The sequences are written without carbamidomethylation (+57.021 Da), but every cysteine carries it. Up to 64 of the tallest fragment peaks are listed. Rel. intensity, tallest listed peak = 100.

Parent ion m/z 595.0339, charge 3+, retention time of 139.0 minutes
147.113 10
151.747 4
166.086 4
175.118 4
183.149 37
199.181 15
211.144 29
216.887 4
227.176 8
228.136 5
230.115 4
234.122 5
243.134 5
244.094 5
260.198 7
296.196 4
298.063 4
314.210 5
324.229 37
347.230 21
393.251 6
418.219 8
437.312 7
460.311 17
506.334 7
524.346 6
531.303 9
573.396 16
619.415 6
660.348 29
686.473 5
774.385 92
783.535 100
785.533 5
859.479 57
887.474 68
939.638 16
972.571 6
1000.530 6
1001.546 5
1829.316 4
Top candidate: RNFIENIIPIIISLK
Chance of being right: 0.99
Competing matches: -
Modified residues: none
Formula: C84H143N21O21
Bonds covered: 12 of 14
Protein: Condensin-2 complex subunit D3 (NCAPD3, P42695)
Location: 1195-1209
Species: Homo sapiens
Precursor neutral mass: 1782.080 Da
Explained peaks:
147.113 10 y1
151.747 4 ?
166.086 4 ?
175.118 4 ?
183.149 37 int(IP-CO)
199.181 15 int(II-CO)
211.144 29 int(IP)
216.887 4 ?
227.176 8 int(II)
228.136 5 int(NI)
230.115 4 ?
234.122 5 ?
243.134 5 int(IE)
244.094 5 int(EN)
260.198 7 y2
296.196 4 ?
298.063 4 ?
314.210 5 ?
324.229 37 int(IIP)
347.230 21 y3
393.251 6 ?
418.219 8 b3
437.312 7 int(IIPI)
460.311 17 y4
506.334 7 ?
524.346 6 int(PIIIS)
531.303 9 b4
573.396 16 y5
619.415 6 ?
660.348 29 b5
686.473 5 y6
774.385 92 b6
783.535 100 y7
785.533 5 ?
859.479 57 a7
887.474 68 b7
939.638 16 ?
972.571 6 ?
1000.530 6 ?
1001.546 5 ?
1829.316 4 ?

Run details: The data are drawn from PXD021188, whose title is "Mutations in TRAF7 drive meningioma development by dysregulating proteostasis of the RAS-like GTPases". This one is from Homo sapiens. Sample conditions: material: primary meningeal cells; extract: tryptic digest, total proteome. Digestion enzyme: trypsin. The instrument used was Q Exactive HF.